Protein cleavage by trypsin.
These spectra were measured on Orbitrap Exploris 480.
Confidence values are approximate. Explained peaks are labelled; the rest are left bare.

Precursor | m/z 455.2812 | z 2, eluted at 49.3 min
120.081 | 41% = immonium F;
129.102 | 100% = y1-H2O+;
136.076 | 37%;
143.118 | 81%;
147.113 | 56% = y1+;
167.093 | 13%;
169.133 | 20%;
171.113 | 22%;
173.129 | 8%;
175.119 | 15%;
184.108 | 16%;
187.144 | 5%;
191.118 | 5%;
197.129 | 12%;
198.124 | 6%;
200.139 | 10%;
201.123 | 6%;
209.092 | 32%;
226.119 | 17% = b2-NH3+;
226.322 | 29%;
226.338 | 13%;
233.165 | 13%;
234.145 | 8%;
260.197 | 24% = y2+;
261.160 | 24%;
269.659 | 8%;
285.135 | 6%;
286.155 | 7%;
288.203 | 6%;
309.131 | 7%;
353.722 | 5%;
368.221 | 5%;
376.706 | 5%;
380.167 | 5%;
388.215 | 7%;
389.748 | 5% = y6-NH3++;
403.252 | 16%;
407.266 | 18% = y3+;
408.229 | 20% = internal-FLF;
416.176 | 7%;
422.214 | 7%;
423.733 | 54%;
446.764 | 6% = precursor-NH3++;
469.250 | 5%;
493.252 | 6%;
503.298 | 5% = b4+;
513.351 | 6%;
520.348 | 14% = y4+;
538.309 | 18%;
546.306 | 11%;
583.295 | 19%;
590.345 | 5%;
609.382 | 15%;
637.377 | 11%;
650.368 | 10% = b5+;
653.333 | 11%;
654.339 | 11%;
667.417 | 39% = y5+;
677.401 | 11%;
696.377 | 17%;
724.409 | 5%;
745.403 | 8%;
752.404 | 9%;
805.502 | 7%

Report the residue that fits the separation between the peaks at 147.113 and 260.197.
The separation is 113.084, consistent with leucine or isoleucine (L/I) at residue mass 113.084.

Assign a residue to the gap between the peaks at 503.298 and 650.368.
The two peaks differ by 147.070; this matches phenylalanine (F), residue mass 147.068.

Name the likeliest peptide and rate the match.
1. NKFLFLK (near certain, 99%)

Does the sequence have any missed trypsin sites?
1 found, after K2.

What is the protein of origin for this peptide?
Alpha-1-inhibitor 3 (A1i3, P14046), residues 346 to 352 (not unique: other genes encoding it, 4).

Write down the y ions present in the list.
y1, y2, y3, y4 and y5.